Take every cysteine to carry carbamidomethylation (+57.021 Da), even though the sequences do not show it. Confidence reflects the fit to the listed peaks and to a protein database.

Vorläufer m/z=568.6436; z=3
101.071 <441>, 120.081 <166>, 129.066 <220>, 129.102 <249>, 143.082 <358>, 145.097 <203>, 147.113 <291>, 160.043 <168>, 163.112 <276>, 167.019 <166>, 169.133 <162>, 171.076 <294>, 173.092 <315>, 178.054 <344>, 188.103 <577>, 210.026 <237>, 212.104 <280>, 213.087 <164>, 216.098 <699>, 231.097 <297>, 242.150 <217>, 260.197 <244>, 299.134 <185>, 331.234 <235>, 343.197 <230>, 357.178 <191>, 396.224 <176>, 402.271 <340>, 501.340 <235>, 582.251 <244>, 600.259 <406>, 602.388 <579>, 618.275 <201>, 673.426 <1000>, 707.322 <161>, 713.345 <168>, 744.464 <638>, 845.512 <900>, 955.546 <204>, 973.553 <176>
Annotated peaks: Q immonium = 101.071, y1-H2O = 129.102, int AA = 143.082, int TA-CO = 145.097, y1 = 147.113, int TA = 173.092, a2 = 188.103, int TE-H2O = 213.087, b2 = 216.098, int TE = 231.097, int LQ = 242.150, y2 = 260.197, b3-H2O = 299.134, y3 = 331.234, int LQT = 343.197, y4 = 402.271, y5 = 501.340, b6-H2O = 600.259, y6 = 602.388, b6 = 618.275, y7 = 673.426, b7-H2O = 713.345, y8 = 744.464, y9 = 845.512
Peptide call: NTTATELQTAATVAALK
Confidence: confident
Lower-ranked matches: none in contention
Mods: none | Elemental formula: C72H126N20O27 | Monoisotopic mass: 1702.9101 Da | Intensity explained: 73% | Bonds covered: 11 of 16 | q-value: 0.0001 | Neutral mass: 1702.909 Da

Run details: The protease used was trypsin. Note that the data were acquired on Q Exactive with HCD fragmentation.